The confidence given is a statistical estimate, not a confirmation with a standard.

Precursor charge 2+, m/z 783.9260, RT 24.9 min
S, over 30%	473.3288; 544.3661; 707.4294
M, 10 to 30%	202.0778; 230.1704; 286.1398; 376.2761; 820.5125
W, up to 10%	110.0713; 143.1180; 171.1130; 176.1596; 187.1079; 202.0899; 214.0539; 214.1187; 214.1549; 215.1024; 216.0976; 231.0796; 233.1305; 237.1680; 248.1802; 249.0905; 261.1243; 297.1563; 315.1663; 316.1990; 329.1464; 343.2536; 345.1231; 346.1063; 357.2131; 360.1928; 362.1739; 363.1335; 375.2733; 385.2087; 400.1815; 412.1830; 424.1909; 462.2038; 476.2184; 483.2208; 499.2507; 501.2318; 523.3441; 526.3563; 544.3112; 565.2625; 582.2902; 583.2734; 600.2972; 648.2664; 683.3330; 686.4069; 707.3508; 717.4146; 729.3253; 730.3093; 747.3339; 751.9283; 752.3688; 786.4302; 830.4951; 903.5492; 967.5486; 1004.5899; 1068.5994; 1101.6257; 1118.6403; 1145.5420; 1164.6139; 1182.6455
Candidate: VADVNTM(ox)IYAPK(tmt), 0.99
PTMs: oxidation on M7 and a TMT 6/10/11-plex tag on K12
Calculated mass: 1565.8326 Da
Mass error: +3.1 ppm
Share of listed intensity explained: 81%
Backbone bonds with an ion: 10 of 11
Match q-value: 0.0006
Stretches of unproven order: V1-A2
Interpreted peaks: y1 376.28, y2 473.33, y3 544.37, y4 707.43, y5 820.51, y6 967.55, y7 1068.60, y8 1182.65, b2 171.11, b3 286.14, b4 385.21, b5 499.25, b6 600.30, b7 747.33, y3-H2O 526.36, y6-CH4SO 903.55, y8-CH4SO 1118.64, b6-H2O 582.29, b6-NH3 583.27, b7-CH4SO 683.33, b7-H2O 729.33, b7-NH3 730.31, a2 143.12, a4 357.21, prec-CH4SO²⁺ 751.93, internal DV-CO 187.11, internal VN 214.12, internal DV 215.10, internal NT 216.10, internal TM(ox)-H2O 231.08, internal TM(ox) 249.09, internal VNT-H2O 297.16, internal VNT 315.17, internal DVN 329.15, internal NTM(ox)-H2O 345.12, internal TM(ox)I 362.17, internal NTM(ox) 363.13, internal ADVN 400.18, internal M(ox)IY 424.19, internal VNTM(ox) 462.20, internal NTM(ox)I 476.22, whole tag 230.17

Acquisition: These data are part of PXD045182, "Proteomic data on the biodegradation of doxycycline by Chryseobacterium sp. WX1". Taxonomy: Chryseobacterium sp. P567. Sample details: strain: WX1; material: cells; time: 24 h; medium: doxycycline degradation medium. Proteolysis: trypsin. The instrument was Orbitrap Exploris 480, and the fragmentation method was HCD.